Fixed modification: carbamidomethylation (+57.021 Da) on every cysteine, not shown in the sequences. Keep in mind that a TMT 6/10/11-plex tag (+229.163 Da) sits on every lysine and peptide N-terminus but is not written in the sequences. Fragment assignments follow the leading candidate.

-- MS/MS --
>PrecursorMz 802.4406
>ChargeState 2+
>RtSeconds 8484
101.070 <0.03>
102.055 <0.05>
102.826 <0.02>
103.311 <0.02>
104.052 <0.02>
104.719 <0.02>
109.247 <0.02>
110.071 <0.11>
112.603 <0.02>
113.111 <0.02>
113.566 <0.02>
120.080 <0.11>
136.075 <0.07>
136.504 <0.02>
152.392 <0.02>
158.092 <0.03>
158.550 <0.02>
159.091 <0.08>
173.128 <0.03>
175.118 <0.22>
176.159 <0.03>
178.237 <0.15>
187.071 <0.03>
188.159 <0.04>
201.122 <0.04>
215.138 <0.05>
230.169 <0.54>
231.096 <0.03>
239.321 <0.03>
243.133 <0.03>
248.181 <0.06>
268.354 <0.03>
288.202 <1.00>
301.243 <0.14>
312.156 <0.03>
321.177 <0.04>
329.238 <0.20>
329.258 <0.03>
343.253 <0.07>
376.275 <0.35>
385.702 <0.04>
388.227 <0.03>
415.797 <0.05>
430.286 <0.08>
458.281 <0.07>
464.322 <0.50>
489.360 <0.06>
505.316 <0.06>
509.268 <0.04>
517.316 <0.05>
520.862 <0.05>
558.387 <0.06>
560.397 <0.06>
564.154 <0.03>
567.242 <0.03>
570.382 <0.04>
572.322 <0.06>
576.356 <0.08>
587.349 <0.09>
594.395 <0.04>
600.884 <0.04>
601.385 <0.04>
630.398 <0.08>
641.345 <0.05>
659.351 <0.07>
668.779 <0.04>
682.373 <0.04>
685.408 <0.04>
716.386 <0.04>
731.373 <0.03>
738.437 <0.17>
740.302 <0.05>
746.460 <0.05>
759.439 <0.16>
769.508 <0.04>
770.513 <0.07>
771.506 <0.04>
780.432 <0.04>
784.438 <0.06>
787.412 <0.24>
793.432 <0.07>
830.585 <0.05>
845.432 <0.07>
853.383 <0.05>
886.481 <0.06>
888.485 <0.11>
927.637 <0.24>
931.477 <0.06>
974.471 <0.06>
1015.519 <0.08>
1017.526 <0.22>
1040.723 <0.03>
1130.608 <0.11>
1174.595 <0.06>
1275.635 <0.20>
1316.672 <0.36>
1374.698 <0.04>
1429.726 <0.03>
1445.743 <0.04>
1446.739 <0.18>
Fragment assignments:
175.118 → y1 +R
288.202 → y2 +L
587.349 → y5 +LAD
716.386 → y6 +E
845.432 → y7 +E
974.471 → y8 +E
1174.595 → y10 +SL
1275.635 → y11 +T
329.238 → b1 +V
430.286 → b2 +T
517.316 → b3 +S
630.398 → b4 +L
759.439 → b5 +E
888.485 → b6 +E
1017.526 → b7 +E
1130.608 → b8 +L
1316.672 → b10 +AD
158.092 → y1-NH3
301.243 → a1
793.432 → precursor-H2O++
102.055 → E immonium
230.169 → cleaved tag
What it could be:
- VTSLEEELADLR, probability 0.99
Elemental formula: C66[13C]4H119N16[15N]O25
Theoretical neutral mass: 1602.8668 Da
Precursor mass error: -0.1 ppm
Share of listed intensity explained: 44%
Species: Felis catus
Stretches of unproven order: A9-D10

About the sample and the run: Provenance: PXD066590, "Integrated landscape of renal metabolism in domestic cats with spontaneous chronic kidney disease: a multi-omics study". Sample source (organism): Felis catus. The enzyme used for digestion was trypsin. Recorded on Orbitrap Fusion Lumos.